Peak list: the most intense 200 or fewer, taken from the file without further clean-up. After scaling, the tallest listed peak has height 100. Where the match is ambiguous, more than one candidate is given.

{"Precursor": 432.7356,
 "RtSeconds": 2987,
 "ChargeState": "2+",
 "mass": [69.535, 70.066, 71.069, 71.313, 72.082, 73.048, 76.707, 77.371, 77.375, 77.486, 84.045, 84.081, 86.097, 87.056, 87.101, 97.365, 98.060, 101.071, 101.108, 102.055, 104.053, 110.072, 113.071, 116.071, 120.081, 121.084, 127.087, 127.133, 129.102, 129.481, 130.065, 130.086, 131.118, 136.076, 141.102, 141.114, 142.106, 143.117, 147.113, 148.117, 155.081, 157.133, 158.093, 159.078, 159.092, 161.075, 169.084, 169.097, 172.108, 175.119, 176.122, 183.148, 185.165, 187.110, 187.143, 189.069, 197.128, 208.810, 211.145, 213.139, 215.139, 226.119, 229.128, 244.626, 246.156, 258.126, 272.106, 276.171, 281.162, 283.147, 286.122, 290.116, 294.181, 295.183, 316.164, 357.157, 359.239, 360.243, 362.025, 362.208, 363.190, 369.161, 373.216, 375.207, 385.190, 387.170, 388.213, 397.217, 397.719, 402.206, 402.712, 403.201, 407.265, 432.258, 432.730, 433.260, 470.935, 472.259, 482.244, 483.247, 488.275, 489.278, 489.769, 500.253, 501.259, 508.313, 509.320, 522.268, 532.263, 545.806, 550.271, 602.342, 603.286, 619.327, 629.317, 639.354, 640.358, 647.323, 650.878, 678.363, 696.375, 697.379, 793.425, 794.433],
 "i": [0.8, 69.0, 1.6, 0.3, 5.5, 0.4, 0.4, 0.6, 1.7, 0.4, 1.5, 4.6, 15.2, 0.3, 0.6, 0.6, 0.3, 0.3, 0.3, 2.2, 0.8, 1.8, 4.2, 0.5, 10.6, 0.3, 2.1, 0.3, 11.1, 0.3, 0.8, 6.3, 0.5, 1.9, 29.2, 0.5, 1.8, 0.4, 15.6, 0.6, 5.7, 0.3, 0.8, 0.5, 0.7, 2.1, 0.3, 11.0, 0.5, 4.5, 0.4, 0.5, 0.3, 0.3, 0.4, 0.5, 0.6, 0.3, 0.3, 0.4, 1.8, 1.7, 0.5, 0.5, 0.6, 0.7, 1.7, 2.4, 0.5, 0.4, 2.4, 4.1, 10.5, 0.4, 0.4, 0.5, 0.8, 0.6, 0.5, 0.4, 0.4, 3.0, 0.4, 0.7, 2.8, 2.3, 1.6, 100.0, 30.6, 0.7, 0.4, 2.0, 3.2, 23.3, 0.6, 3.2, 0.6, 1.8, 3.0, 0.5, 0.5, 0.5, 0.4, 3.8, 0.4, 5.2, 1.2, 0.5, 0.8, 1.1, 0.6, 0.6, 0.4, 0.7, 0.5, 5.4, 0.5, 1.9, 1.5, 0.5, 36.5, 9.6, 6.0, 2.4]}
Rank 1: APGMTLFK, near certain
Mods: none; Elemental formula: C40H65N9O10S; Precursor mass error: -1.0 ppm; Share of listed intensity explained: 82%; Bond coverage: 7 of 7; Precursor neutral mass: 863.457 Da; Stretches of unproven order: none
Fragment matches:
70.066 P immonium
71.069 P immonium iso1
84.081 K-NH3 immonium
86.097 L/I immonium
87.101 L/I immonium iso1
101.108 K immonium
104.053 M immonium
120.081 F immonium
121.084 F immonium iso1
127.087 PG-CO internal
129.102 y1-H2O
130.086 y1-NH3
141.102 a2
142.106 a2 iso1
147.113 y1
148.117 y1 iso1
155.081 PG internal
161.075 GM-CO internal
169.097 b2
187.143 TL-CO internal
189.069 GM internal
197.128 TL-H2O internal
215.139 TL internal
226.119 b3
272.106 GMT-H2O internal
276.171 y2-H2O
286.122 PGM internal
290.116 GMT internal
294.181 y2
295.183 y2 iso1
357.157 b4
362.208 TLF internal
387.170 PGMT internal
388.213 y7-H2O++
397.217 y7++
397.719 y7++ iso1
403.201 GMTL internal
407.265 y3
500.253 PGMTL internal
501.259 PGMTL internal iso1
508.313 y4
509.320 y4 iso1
639.354 y5
640.358 y5 iso1
647.323 PGMTLF internal
678.363 y6-H2O
696.375 y6
697.379 y6 iso1
793.425 y7
794.433 y7 iso1

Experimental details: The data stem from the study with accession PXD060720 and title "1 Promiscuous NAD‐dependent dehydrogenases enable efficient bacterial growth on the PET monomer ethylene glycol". The sample was taken from Paracoccus denitrificans SD1. Proteins were cut into peptides with trypsin. Fragment spectra were generated by HCD and measured on Orbitrap Exploris 480.